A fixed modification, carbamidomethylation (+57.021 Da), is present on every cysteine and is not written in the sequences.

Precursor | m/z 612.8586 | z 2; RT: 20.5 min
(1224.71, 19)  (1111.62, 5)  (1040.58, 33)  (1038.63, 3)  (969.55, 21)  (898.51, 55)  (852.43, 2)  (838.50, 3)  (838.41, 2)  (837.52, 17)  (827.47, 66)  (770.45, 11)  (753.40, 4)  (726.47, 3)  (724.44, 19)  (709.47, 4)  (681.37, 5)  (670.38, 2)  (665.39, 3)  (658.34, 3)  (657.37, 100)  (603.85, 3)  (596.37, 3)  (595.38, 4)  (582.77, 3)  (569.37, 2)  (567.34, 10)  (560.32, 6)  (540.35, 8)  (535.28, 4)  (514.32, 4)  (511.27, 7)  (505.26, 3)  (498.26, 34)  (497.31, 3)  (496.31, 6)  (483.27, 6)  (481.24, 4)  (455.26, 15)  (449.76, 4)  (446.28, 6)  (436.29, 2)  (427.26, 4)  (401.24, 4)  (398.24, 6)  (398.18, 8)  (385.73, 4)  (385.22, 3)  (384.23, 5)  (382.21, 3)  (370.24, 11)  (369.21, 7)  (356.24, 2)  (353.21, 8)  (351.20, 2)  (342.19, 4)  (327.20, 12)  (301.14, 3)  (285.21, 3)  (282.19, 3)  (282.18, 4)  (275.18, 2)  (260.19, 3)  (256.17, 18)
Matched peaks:
b3 256.17
y2 260.19
b4 327.20
a5 370.24
y6^2 385.73
PNW internal 398.18
b5 398.24
a6 427.26
y3 446.28
y8^2 449.76
b6 455.26
LPNW internal 511.27
y4 560.32
prec-H2O^2 603.85
y5 657.37
b8 665.39
y6 770.45
y7 827.47
y8 898.51
y9 969.55
y10 1040.58
y11 1111.62
prec 1224.71
Candidates: {"LAAAAGLPNWIK": 0.99}
Modified residues: none
Explained intensity: 66%
Bond coverage: 10 of 11
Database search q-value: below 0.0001
Organism: Akkermansia muciniphila
Measured neutral mass: 1223.703 Da
Residues whose order the peaks leave open: I11-K12
Probably mixed in: VSSILLLPPER, 2+, precursor 612.37. Ions: y4 498.26, y6 724.44, b7 726.47, y7 837.52

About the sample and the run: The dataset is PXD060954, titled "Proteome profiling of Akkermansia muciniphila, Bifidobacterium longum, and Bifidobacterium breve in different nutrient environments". Sample species: Akkermansia muciniphila ATCC BAA-835. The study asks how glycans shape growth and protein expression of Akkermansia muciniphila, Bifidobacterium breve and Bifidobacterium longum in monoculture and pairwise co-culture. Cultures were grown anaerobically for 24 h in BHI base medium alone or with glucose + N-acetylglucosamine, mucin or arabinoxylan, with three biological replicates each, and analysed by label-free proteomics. Sample conditions: strain: ATCC BAA-835; treatment: monoculture; medium: BHI base medium; material: cell pellet; time: 24 h. The proteins had been digested by trypsin. Data were collected on timsTOF Pro.